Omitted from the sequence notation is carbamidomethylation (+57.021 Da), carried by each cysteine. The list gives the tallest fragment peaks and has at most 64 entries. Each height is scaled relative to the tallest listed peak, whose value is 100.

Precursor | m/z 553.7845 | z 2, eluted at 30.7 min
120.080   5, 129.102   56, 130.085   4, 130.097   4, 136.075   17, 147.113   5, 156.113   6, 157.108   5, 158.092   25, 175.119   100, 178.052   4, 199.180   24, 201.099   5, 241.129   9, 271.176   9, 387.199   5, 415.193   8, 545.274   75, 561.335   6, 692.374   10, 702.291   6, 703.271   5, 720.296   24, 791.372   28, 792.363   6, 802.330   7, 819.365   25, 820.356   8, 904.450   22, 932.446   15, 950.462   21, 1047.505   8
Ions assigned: 175.119 = y1 +R, 561.335 = y5, 692.374 = y6 +M, 950.462 = y8 +EE, 415.193 = b3 +REE, 720.296 = b6 +MSS, 819.365 = b7 +V, 932.446 = b8 +L, 157.108 = y1-H2O, 158.092 = y1-NH3, 271.176 = y2-NH3, 702.291 = b6-H2O, 703.271 = b6-NH3, 387.199 = a3, 791.372 = a7, 904.450 = a8, 545.274 = precursor-NH3 2+
Candidate: REEMSSVLR (99%)
Explained intensity: 70% | Backbone bonds with an ion: 6 of 8 | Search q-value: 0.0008 | Observed mass: 1105.554 Da | Residues the ladder does not order: none

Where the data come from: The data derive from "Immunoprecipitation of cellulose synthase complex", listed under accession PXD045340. The sample was obtained from Arabidopsis thaliana. Recorded for this sample: material: seedlings; genotype: expressing LTi6b-GFP; treatment: control bait LTi6b-GFP; time: 10 days old; extract: GFP-Trap immunoprecipitation, on-bead trypsin digest. Enzyme: trypsin. Mass spectrometer: Q Exactive. Fragmentation method: HCD.